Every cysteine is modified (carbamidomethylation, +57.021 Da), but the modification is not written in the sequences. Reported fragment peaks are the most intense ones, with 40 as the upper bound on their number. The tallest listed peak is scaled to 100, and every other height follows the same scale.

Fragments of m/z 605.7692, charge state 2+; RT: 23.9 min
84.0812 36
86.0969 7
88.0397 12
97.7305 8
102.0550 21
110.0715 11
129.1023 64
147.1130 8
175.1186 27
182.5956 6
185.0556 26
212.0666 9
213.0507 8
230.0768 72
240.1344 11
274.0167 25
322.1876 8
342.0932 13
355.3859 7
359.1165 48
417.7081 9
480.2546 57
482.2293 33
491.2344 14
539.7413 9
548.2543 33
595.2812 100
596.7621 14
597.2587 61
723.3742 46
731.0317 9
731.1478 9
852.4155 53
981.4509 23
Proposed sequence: DNEEKDSAFR
Match probability: 0.99
Lower-ranked matches: none close
PTMs: none | Theoretical neutral mass: 1209.5262 Da | Precursor error: -1.9 ppm | Cleavages seen: 8 of 9 | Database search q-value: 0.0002 | Precursor neutral mass: 1209.524 Da | Order taken from the database: S7-A8
Assigned peaks:
* 175.1186 = y1
* 322.1876 = y2
* 480.2546 = y4
* 595.2812 = y5
* 723.3742 = y6
* 852.4155 = y7
* 981.4509 = y8
* 491.2344 = y8++
* 548.2543 = y9++
* 230.0768 = b2
* 359.1165 = b3
* 417.7081 = y7-H2O++
* 482.2293 = y8-H2O++
* 539.7413 = y9-NH3++
* 212.0666 = b2-H2O
* 213.0507 = b2-NH3
* 342.0932 = b3-NH3
* 88.0397 = a1
* 596.7621 = precursor-H2O++
* 597.2587 = precursor-NH3++
* 84.0812 = imm(K-NH3)
* 102.0550 = imm(E)

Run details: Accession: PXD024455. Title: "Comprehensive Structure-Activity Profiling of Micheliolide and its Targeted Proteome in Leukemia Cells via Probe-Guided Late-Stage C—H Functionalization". The specimen is from Homo sapiens. Experimental condition: strain: M9-ENL1; material: cell lysate; extract: neutravidin pull-down with biotinylated micheliolide probe. The proteins were cleaved with trypsin. Note that the data were acquired on Q Exactive Plus with HCD fragmentation.